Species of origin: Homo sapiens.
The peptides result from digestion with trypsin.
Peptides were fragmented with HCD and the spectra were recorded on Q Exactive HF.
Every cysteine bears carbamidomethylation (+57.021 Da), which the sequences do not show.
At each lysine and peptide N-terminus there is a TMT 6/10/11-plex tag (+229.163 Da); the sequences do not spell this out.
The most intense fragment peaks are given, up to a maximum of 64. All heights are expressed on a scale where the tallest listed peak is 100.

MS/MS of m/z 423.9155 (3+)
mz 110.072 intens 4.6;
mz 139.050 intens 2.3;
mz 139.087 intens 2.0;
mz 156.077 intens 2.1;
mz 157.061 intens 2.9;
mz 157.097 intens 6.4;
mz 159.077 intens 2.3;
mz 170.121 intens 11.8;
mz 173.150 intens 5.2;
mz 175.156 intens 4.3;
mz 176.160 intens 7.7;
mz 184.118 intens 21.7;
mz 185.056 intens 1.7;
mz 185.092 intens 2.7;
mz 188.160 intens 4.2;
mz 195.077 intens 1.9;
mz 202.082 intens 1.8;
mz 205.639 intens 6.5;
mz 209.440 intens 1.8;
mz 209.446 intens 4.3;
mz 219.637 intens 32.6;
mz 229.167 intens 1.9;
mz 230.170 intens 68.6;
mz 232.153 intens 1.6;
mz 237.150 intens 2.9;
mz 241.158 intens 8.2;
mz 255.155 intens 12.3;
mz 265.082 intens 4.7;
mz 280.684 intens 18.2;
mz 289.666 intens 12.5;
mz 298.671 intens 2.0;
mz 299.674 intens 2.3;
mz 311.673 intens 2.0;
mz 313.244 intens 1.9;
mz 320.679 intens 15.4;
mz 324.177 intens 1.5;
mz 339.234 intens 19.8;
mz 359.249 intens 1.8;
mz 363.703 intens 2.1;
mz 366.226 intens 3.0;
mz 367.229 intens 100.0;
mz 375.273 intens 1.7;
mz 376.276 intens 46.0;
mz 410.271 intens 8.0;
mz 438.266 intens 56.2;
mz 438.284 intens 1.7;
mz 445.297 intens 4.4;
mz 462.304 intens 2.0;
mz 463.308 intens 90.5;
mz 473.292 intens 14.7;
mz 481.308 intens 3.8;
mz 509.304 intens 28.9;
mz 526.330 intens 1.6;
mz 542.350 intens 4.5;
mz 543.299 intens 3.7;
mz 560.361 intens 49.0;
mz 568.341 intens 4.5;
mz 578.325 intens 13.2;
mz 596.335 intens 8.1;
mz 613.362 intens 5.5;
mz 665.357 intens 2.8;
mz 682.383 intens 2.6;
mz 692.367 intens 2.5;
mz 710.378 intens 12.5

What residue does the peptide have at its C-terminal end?
The residue is lysine (K).

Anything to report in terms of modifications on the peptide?
No, nothing to report.

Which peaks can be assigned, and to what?
376.276  y1 +K
463.308  y2 +S
560.361  y3 +P
280.684  y3²⁺
367.229  b1 +H
184.118  b1²⁺
438.266  b2 +A
219.637  b2²⁺
509.304  b3 +A
255.155  b3²⁺
596.335  b4 +S
298.671  b4²⁺
710.378  b5 +N
359.249  y1-NH3
445.297  y2-H2O
542.350  y3-H2O
578.325  b4-H2O
289.666  b4-H2O²⁺
692.367  b5-H2O
339.234  a1
410.271  a2
481.308  a3
568.341  a4
682.383  a5
157.097  int. PS-CO
159.077  int. AS
185.092  int. PS
202.082  int. SN
110.072  Imm-H
230.170  tag ion

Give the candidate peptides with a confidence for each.
1) HAASNPSK, probability 99%

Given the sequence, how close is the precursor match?
Error +0.3 ppm vs. calculated m/z 423.9154.

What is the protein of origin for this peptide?
Heterogeneous nuclear ribonucleoprotein U-like protein 1 (HNRNPUL1, Q9BUJ2), residues 441 to 448.

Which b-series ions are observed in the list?
b1, b2, b3, b4 and b5.

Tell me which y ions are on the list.
y1, y2 and y3.